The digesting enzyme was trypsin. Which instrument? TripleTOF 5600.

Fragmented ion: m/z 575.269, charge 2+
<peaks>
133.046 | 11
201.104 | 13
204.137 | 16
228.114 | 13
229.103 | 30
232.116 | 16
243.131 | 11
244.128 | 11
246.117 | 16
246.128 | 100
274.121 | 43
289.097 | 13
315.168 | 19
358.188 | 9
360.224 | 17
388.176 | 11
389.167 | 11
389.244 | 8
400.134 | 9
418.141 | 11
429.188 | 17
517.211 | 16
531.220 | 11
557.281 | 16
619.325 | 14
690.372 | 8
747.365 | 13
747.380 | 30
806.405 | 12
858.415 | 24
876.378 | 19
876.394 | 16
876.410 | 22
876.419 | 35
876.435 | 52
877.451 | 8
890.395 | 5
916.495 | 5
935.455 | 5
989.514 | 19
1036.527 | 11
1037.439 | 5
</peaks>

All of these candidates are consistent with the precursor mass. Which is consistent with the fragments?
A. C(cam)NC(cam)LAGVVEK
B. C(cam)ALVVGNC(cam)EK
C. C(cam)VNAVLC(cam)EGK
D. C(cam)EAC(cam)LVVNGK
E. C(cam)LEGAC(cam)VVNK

The answer is C(cam)LEGAC(cam)VVNK, option E. Matched b and y fragment ions: 1 for A, 1 for B, 2 for C, 2 for D and 8 for E.

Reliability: 99%
Annotation:
- int. LE, 243.131
- y2-NH3+, 244.128
- a2+, 246.128
- b2+, 274.121
- int. GAC(cam), 289.097
- y3+, 360.224
- int. EGAC(cam), 418.141
- b5+, 531.220
- y5+, 619.325
- y6+, 690.372
- y7+, 747.380
- y8-H2O+, 858.415
- y8+, 876.419
- y9+, 989.514